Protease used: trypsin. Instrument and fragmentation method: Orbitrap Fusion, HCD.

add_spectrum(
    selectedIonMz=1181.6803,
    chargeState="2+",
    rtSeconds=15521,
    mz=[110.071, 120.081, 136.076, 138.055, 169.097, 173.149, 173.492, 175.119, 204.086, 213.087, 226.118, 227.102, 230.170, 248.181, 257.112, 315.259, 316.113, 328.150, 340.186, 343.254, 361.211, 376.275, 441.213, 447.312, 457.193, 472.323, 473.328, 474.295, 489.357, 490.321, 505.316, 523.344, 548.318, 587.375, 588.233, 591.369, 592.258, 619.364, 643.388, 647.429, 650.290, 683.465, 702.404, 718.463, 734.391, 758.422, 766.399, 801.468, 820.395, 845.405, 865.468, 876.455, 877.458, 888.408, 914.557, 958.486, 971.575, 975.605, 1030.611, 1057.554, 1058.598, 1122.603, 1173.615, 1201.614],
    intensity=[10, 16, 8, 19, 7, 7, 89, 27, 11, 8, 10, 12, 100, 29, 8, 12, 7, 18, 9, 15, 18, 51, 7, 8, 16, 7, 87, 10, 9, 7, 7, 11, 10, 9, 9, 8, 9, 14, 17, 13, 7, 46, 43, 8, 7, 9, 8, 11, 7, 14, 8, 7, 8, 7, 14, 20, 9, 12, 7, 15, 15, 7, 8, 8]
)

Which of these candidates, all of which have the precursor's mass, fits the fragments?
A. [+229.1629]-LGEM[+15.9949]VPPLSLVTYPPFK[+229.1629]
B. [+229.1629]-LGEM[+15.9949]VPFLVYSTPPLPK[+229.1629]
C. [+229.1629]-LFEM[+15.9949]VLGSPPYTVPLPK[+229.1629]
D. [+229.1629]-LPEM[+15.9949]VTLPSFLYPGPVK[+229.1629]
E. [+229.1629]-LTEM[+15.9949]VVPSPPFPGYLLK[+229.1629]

[+229.1629]-LFEM[+15.9949]VLGSPPYTVPLPK[+229.1629], labeled C. b and y ions matched to peaks: 3 for A, 4 for B, 9 for C, 2 for D and 3 for E.

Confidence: 0.99
Assigned peaks: Imm-F (120.081), Imm-Y (136.076), whole tag (230.170), a1 (315.259), b1 (343.254), y1 (376.275), y2 (473.328), b2 (490.321), a3 (591.369), b3 (619.364), y4 (683.465), b4-CH4SO (702.404), b4 (766.399), b5-CH4SO (801.468), b5 (865.468), b6-CH4SO (914.557), b7-CH4SO (971.575), b8 (1122.603)